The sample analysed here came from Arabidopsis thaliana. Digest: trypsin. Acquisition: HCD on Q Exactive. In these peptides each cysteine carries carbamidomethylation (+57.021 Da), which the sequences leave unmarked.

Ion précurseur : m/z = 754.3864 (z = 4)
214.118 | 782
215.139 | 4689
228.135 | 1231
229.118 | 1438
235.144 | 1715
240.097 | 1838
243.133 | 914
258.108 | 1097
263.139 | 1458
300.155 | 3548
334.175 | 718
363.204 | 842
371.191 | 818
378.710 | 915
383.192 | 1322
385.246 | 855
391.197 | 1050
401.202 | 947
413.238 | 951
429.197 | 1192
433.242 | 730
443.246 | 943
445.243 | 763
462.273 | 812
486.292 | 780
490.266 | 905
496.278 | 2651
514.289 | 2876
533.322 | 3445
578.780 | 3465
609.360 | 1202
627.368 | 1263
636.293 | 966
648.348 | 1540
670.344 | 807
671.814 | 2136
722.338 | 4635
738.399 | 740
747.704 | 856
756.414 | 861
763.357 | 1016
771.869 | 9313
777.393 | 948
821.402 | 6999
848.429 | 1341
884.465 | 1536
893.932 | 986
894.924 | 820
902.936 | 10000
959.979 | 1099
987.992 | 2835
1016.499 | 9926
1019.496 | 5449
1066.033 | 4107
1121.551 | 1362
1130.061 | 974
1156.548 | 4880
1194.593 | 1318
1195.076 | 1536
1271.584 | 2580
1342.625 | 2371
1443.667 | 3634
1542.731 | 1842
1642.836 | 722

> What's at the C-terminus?
R = arginine.

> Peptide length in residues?
Its length is 28 residues.

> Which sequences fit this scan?
TILDAIEQVGGIYVVTADHGNAEDMVKR (prob. 0.99)

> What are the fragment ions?
902.936 (y16(2+)) | 1016.499 (y19(2+)) | 771.869 (y14(2+)) | 821.402 (y15(2+)) | 1019.496 (y9) | 1156.548 (y10) | 215.139 (b2) | 722.338 (y13(2+)) | 1066.033 (y20(2+)) | 1443.667 (y13) | 300.155 (LDA internal) | 578.780 (y10(2+)) | 533.322 (y4) | 514.289 (b5) | 987.992 (y18(2+)) | 496.278 (b5-18) | 1271.584 (y11) | 1342.625 (y12) | 671.814 (y12(2+)) | 1542.731 (y14) | 240.097 (EQ-18 internal) | 235.144 (YV-28 internal) | 648.348 (y5) | 884.465 (b8) | 263.139 (YV internal) | 229.118 (LD internal) | 1121.551 (y21-17(2+)) | 848.429 (y7) | 1194.593 (y22(2+)) | 627.368 (b6) | 228.135 (QV internal) | 609.360 (b6-18) | 429.197 (DAIE internal) | 258.108 (EQ internal) | 391.197 (GGIY internal) | 763.357 (y14-17(2+)) | 893.932 (y16-18(2+)) | 1130.061 (y21(2+)) | 636.293 (y11(2+)) | 413.238 (ILDA internal) | 777.393 (y6) | 443.246 (b4) | 243.133 (IE internal) | 756.414 (b7) | 371.191 (IEQ internal) | 214.118 (VGG internal) | 486.292 (a5) | 738.399 (b7-18) | 433.242 (GIYV internal) | 334.175 (GIY internal)

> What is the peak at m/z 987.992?
The annotation at m/z 987.992 is y18(2+), which stands for the last 18 residues (GIYVVTADHGNAEDMVKR), charge 2+.

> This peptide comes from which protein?
Probable 2,3-bisphosphoglycerate-independent phosphoglycerate mutase 2 (PGM2, Q9M9K1), residues 455 to 482 (not unique: other genes encoding it, 1).

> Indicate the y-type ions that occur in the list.
y4, y5, y6, y7, y9, y10, y11, y12, y13, y14, y15, y16, y18, y19, y20, y21 and y22.

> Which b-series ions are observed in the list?
b2, b4, b5, b6, b7 and b8.